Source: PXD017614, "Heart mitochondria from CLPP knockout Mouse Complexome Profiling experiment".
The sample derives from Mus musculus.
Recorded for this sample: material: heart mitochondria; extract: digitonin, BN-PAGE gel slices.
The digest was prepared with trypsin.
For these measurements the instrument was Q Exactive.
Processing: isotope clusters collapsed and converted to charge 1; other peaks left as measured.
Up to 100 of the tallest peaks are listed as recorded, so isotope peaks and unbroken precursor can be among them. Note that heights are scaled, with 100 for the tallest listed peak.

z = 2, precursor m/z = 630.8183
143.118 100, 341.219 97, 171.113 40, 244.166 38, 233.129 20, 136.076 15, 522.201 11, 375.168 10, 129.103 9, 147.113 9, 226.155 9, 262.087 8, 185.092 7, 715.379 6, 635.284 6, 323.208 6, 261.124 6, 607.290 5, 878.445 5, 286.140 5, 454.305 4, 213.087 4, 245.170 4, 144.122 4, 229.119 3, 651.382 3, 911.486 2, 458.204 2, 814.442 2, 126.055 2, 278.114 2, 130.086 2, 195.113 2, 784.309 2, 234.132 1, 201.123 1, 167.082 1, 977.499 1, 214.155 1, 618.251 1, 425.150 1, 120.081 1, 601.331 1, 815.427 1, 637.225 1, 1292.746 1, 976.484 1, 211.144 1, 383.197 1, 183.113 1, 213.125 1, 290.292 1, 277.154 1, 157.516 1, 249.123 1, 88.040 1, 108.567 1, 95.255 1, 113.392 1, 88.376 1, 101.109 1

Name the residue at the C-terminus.
Lysine, symbol K.

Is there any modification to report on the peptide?
Yes. Reportable: oxidation on M7.

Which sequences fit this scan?
1) GLDPYNM(+15.99)LPPK (confidence 0.99)

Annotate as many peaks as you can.
y1 = 147.113, y2 = 244.166, y3 = 341.219, y4 = 454.305, y6 = 715.379, y7 = 878.445, b2 = 171.113, b3 = 286.140, b4 = 383.197, y1-H2O = 129.103, y1-NH3 = 130.086, y2-H2O = 226.155, y3-H2O = 323.208, y6-CH4SO = 651.382, y7-CH4SO = 814.442, a2 = 143.118, DP-CO internal = 185.092, PP internal = 195.113, LD-CO internal = 201.123, LP internal = 211.144, DP internal = 213.087, LD internal = 229.119, PY-CO internal = 233.129, PY internal = 261.124, NM(+15.99) internal = 262.087, YN internal = 278.114, PYN internal = 375.168, YNM(+15.99) internal = 425.150, PYNM(+15.99) internal = 522.201, PYNM(+15.99)L internal = 635.284, D immonium = 88.040, K immonium = 101.109, Y immonium = 136.076, a2 isotope = 144.122, PY-CO internal isotope = 234.132, y2 isotope = 245.170

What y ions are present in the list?
y1, y2, y3, y4, y6 and y7.

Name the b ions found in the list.
b2, b3 and b4.

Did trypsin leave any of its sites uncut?
The peptide contains none.